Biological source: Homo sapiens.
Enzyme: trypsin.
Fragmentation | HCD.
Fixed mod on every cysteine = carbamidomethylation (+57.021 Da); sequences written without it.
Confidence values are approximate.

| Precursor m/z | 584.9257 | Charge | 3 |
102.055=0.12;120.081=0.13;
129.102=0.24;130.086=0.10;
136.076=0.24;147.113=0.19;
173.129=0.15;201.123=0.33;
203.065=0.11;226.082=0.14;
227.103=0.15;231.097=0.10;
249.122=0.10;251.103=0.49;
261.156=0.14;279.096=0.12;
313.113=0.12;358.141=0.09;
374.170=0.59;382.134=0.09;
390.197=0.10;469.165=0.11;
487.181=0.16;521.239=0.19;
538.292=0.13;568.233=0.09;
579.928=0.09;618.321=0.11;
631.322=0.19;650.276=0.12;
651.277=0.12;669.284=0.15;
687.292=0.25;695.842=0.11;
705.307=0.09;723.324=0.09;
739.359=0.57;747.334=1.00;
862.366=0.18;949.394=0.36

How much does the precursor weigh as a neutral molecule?
Evaluating 3 × (m/z − 1.00728) gives 1751.755 Da.

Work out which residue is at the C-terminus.
K, lysine.

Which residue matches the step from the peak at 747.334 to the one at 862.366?
They sit 115.032 apart, and that matches aspartate (D) (residue mass 115.027).

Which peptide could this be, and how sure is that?
ENSSSVTVSDPEMENK (prob. 99%)

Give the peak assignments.
747.334: y6; 374.170: y6++; 949.394: y8; 201.123: internal-VT; 687.292: b7-H2O; 129.102: y1-H2O; 521.239: y4; 147.113: y1; 862.366: y7; 487.181: b5-H2O; 173.129: internal-VT-CO; 227.103: internal-PE; 261.156: y2; 226.082: b2-H2O; 313.113: b3-H2O; 650.276: y5; 102.055: a1; 203.065: internal-SD; 130.086: y1-NH3; 390.197: y3; 358.141: internal-PEM; 705.307: b7

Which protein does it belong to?
UBAP1-MVB12-associated (UMA)-domain containing protein 1 (UMAD1, C9J7I0), residues 56 to 71.

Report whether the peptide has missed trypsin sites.
There are none.